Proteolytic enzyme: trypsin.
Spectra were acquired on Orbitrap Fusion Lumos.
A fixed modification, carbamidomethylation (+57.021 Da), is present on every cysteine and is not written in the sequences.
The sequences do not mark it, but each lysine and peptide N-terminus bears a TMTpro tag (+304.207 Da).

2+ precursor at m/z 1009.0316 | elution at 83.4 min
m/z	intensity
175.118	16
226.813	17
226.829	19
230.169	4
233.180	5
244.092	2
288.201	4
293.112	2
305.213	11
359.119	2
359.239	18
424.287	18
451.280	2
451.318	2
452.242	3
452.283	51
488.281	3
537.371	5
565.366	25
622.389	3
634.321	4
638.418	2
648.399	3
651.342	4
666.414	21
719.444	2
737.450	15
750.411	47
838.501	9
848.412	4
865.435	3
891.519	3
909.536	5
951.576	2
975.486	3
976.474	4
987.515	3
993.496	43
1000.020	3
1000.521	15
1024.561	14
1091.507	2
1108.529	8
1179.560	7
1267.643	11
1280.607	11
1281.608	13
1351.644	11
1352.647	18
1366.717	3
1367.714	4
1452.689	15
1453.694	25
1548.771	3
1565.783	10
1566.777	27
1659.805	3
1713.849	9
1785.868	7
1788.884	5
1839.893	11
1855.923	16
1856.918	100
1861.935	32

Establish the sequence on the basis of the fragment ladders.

Precursor m/z = 1009.0316, charge = 2+, neutral mass = 2016.049 Da.

y fragments, read from the C-terminus, starting with one water and one proton (19.018):
y1 175.118: +156.100 = R
y2 288.201: +113.083 = L/I
y3 359.239: +71.038 = A
y4 488.281: +129.042 = E
y5 651.342: +163.061 = Y
y6 750.411: +99.069 = V
y7 865.435: +115.024 = D
y8 993.496: +128.061 = Q
y9 1108.529: +115.033 = D
y10 1179.560: +71.031 = A
y11 1280.607: +101.047 = T
y12 1351.644: +71.037 = A
y13 1452.689: +101.045 = T
y14 1565.783: +113.094 = L/I
How far from the last y ion to MH+? 451.27 = F with the terminal +304.21

Stepping through the b ions from the N-terminus, beginning from a proton (1.007):
b1 452.283: +451.276 = F with the terminal +304.21
b2 565.366: +113.083 = L/I
b3 666.414: +101.048 = T
b4 737.450: +71.036 = A
b5 838.501: +101.051 = T
b6 909.536: +71.035 = A
b7 1024.561: +115.025 = D
b9 1267.643: +243.082 = maybe D + Q, or E + N, or G + W; order not shown
b10 1366.717: +99.074 = V

The matching sequence is FLTATADQDVYEALR, which has a calculated mass of 2016.049 Da. These steps cannot tell L from I.

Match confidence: 99%
Ion assignments:
| m/z | ion |
|---|---|
| 175.118 | y1 |
| 288.201 | y2 |
| 359.239 | y3 |
| 488.281 | y4 |
| 651.342 | y5 |
| 750.411 | y6 |
| 865.435 | y7 |
| 993.496 | y8 |
| 1108.529 | y9 |
| 1179.560 | y10 |
| 1280.607 | y11 |
| 1351.644 | y12 |
| 1452.689 | y13 |
| 1565.783 | y14 |
| 452.283 | b1 |
| 565.366 | b2 |
| 666.414 | b3 |
| 737.450 | b4 |
| 838.501 | b5 |
| 909.536 | b6 |
| 1024.561 | b7 |
| 1267.643 | b9 |
| 1366.717 | b10 |
| 634.321 | y5-NH3 |
| 848.412 | y7-NH3 |
| 975.486 | y8-H2O |
| 976.474 | y8-NH3 |
| 1091.507 | y9-NH3 |
| 648.399 | b3-H2O |
| 719.444 | b4-H2O |
| 891.519 | b6-H2O |
| 424.287 | a1 |
| 537.371 | a2 |
| 638.418 | a3 |
| 1000.020 | prec-H2O²⁺ |
| 1000.521 | prec-NH3²⁺ |
| 244.092 | internal DQ |
| 293.112 | internal YE |
| 359.119 | internal DQD |
| 305.213 | whole tag |
| 1281.608 | y11 M+1 |
| 1367.714 | b10 M+1 |
| 1453.694 | y13 M+1 |